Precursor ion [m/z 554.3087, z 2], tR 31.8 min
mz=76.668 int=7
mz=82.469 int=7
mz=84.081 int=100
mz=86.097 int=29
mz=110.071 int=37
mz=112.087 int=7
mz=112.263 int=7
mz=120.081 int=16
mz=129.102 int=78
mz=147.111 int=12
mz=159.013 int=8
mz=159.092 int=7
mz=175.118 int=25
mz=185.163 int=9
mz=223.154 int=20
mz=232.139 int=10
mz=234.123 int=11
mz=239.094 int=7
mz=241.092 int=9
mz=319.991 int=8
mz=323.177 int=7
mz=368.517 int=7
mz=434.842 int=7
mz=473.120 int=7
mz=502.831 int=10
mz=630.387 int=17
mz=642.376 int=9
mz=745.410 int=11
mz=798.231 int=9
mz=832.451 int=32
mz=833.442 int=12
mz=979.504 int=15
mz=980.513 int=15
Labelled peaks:
175.118 y1 +R
630.387 y6
745.410 y7 +D
832.451 y8 +S
979.504 y9 +F
84.081 imm. K-NH3
86.097 imm. L/I
112.087 imm. R-NH3
120.081 imm. F
980.513 y9 iso1
Candidate: KFSDSAALIR (0.99)
PTMs: none; Monoisotopic mass: 1106.6084 Da; Share of listed intensity explained: 47%; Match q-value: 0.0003; Protein's organism: Nitrospira moscoviensis; Order taken from the database: S5-I9

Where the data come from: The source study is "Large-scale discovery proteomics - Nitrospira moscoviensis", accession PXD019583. Sampled organism(s): Nitrospira moscoviensis. Sample details: run type: fraction series; strain: M-1; genome: NZ_CP011801.1; material: cells; medium: NOB mineral salts medium with nitrite; setting: membrane bioreactor, steady state; extract: soluble protein fraction, high pH reversed-phase fractionated; fraction: high pH fraction 4. The peptides come from proteins digested with trypsin. Data acquired on Q Exactive.